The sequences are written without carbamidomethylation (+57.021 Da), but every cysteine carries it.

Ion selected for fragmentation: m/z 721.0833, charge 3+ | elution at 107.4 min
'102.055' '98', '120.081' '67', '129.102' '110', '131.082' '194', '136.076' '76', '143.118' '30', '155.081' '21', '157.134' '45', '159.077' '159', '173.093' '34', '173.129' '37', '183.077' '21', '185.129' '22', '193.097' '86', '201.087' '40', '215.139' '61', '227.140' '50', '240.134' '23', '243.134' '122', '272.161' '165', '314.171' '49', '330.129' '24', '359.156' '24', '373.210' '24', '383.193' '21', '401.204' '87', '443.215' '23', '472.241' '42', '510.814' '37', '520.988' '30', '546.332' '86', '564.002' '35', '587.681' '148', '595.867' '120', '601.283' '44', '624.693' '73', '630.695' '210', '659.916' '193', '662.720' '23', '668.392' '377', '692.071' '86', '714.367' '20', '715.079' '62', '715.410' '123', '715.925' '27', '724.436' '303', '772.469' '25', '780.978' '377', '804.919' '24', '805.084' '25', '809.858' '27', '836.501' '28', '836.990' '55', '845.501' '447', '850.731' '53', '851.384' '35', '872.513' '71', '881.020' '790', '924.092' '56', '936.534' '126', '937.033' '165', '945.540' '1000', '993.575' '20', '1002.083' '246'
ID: SAIEAELEKVAHQLQALRR-(amid), 99%
Modifications: amidation on the C-terminus
Theoretical neutral mass: 2160.2127 Da
Error: +7.1 ppm
Share of listed intensity explained: 86%
Protein match: Chromogranin-A (CHGA, P10645)
Order taken from the database: H12-R19
Peak annotations:
m/z 945.54: y16++
m/z 881.02: y15++
m/z 845.50: y14++
m/z 780.98: y13++
m/z 668.39: y17+++
m/z 724.44: y12++
m/z 1002.08: y17++
m/z 630.70: y16+++
m/z 131.08: a2
m/z 659.92: y11++
m/z 937.03: y16-NH3++
m/z 272.16: b3
m/z 159.08: b2
m/z 936.53: y16-H2O++
m/z 715.41: p-NH3+++
m/z 243.13: int. IE
m/z 595.87: y10++
m/z 102.06: imm E
m/z 401.20: b4
m/z 546.33: y9++
m/z 692.07: y18+++
m/z 872.51: y15-NH3++
m/z 715.08: p-H2O+++
m/z 215.14: int. IE-CO
m/z 836.99: y14-NH3++
m/z 314.17: int. AIE
m/z 157.13: int. AI-CO
m/z 601.28: b6
m/z 472.24: b5
m/z 201.09: int. EA
m/z 510.81: y8++
m/z 173.09: int. EA-CO
m/z 836.50: y14-H2O++
m/z 715.93: y12-NH3++
m/z 772.47: y13-NH3++
m/z 373.21: a4
m/z 330.13: int. EAE
m/z 443.22: int. IEAE
m/z 185.13: int. AI
m/z 183.08: int. EA-H2O
m/z 383.19: b4-H2O
m/z 714.37: b7
m/z 993.58: y17-NH3++

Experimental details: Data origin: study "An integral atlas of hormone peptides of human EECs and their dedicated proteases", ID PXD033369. The origin of the sample is Homo sapiens. Experimental condition: genotype: wild type. Which protease was used? None; the peptides were measured undigested. The mass spectrometer used for acquisition was Orbitrap Exploris 480.